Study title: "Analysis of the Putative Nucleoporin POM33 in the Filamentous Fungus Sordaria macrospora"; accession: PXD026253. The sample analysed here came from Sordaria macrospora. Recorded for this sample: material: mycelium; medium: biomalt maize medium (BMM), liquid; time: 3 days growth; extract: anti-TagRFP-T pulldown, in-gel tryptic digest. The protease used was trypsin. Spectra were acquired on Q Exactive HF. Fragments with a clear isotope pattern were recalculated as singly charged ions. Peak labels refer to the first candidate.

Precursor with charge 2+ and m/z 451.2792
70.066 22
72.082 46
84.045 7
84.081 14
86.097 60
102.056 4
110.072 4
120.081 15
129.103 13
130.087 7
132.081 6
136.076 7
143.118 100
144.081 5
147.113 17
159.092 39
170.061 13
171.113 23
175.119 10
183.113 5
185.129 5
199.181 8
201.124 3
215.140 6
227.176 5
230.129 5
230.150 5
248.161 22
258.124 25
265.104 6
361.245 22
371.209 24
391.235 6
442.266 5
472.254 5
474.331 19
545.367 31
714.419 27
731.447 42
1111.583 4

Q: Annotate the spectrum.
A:
m/z 72.08: immonium V
m/z 84.08: immonium K-17
m/z 86.10: immonium L/I
m/z 129.10: y1-18
m/z 130.09: y1-17
m/z 143.12: a2
m/z 147.11: y1
m/z 159.09: immonium W
m/z 171.11: b2
m/z 185.13: AI internal
m/z 199.18: IL-28 internal
m/z 215.14: LT internal
m/z 227.18: IL internal
m/z 230.13: WA-28 internal
m/z 230.15: y2-18
m/z 248.16: y2
m/z 258.12: WA internal
m/z 361.25: y3
m/z 371.21: WAI internal
m/z 474.33: y4
m/z 545.37: y5
m/z 714.42: y6-17
m/z 731.45: y6

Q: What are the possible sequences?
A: AVWAILTK
P(correct): 99%

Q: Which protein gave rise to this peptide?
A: ANP1 protein (SMACR_05540, A0A8S8ZTX1), residues 22 to 29.